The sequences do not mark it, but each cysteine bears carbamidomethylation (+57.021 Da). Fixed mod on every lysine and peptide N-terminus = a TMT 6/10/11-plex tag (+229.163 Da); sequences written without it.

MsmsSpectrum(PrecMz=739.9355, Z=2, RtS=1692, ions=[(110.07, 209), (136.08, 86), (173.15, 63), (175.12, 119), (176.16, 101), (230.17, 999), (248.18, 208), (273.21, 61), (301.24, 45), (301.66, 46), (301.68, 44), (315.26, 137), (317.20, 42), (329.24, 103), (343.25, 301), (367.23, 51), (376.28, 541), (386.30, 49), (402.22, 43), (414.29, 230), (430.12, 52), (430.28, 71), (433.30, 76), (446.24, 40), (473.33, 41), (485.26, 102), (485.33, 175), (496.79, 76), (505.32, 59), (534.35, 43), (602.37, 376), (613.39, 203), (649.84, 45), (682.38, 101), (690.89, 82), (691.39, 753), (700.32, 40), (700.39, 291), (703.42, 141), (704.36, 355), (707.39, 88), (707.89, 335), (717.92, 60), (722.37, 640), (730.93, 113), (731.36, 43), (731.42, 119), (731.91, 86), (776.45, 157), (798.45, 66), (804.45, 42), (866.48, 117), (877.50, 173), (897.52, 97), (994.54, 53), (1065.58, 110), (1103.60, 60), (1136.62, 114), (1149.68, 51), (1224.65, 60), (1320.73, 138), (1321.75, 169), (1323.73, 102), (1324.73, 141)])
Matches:
- LAAQYTPEK: near certain
Modifications: only the fixed ones; Formula: C62[13C]8H113N13[15N]2O19; Calculated mass: 1477.8546 Da; Mass error: +1.2 ppm; Cleavages seen: 8 of 8; Observed mass: 1477.856 Da; Peptide ends: one end was not made by the enzyme; Residues whose order the peaks leave open: none
Annotation: 376.28 is y(1) +K; 505.32 is y(2) +E; 602.37 is y(3) +P; 703.42 is y(4) +T; 866.48 is y(5) +Y; 994.54 is y(6) +Q; 1065.58 is y(7) +A; 1136.62 is y(8) +A; 343.25 is b(1) +L; 414.29 is b(2) +A; 485.33 is b(3) +A; 613.39 is b(4) +Q; 776.45 is b(5) +Y; 877.50 is b(6) +T; 1103.60 is b(8) +PE; 315.26 is a(1); 386.30 is a(2); 730.93 is precursor-H2O^2; 731.42 is precursor-NH3^2; 136.08 is immonium Y; 230.17 is cleaved tag

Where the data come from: In terms of species, the sample is from Oceanidesulfovibrio marinus. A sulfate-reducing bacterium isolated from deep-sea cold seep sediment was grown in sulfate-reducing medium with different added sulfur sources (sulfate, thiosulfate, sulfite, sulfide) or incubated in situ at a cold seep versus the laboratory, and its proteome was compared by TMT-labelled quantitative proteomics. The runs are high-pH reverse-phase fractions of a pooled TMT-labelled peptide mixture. Recorded for this sample: run type: fraction series; strain: CS1; material: cells. The protease used was trypsin. Instrument: Q Exactive Plus (fragmentation by HCD).